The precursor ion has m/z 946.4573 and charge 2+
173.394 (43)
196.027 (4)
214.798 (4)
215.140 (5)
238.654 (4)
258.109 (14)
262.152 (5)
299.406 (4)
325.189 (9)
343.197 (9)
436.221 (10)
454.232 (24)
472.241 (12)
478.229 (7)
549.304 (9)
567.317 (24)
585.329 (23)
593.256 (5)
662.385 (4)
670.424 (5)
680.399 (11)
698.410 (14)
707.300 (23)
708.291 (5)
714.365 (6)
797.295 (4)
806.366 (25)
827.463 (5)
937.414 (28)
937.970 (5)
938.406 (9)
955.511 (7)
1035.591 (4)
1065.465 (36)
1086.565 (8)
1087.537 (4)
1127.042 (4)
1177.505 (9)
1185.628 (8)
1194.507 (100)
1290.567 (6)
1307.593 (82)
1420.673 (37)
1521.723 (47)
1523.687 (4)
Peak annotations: 262.152 y(2), 478.229 y(4), 593.256 y(5), 707.300 y(6), 806.366 y(7), 937.414 y(8), 1065.465 y(9), 1194.507 y(10), 1307.593 y(11), 1420.673 y(12), 1521.723 y(13), 258.109 b(3), 472.241 b(5), 585.329 b(6), 698.410 b(7), 955.511 b(9), 1185.628 b(11), 1290.567 y(11)-NH3, 454.232 b(5)-H2O, 567.317 b(6)-H2O, 680.399 b(7)-H2O, 215.140 internal IT, 343.197 internal GAIT
Call: EGAITLIEQMVNDSQ[+0.9840]SR
Probability correct: 95%
Formula: C77H130N22O31S
Theoretical neutral mass: 1890.8993 Da
Error: +0.4 ppm
Intensity explained: 77%
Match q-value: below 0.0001
Measured neutral mass: 1890.900 Da
Residues the ladder does not order: E1-A3, S14-Q15, S16-R17

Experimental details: Taxon: Ferrimicrobium acidiphilum DSM 19497. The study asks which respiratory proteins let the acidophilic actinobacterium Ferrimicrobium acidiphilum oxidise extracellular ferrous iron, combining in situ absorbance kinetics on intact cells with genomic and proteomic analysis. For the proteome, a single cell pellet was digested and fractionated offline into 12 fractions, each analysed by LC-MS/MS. The sample: run type: fraction series; strain: DSM 19497; material: cells; fraction: basic reverse phase fraction 09. Enzyme used for proteolysis: trypsin. For these measurements the instrument was Orbitrap Fusion and fragmentation was done by HCD.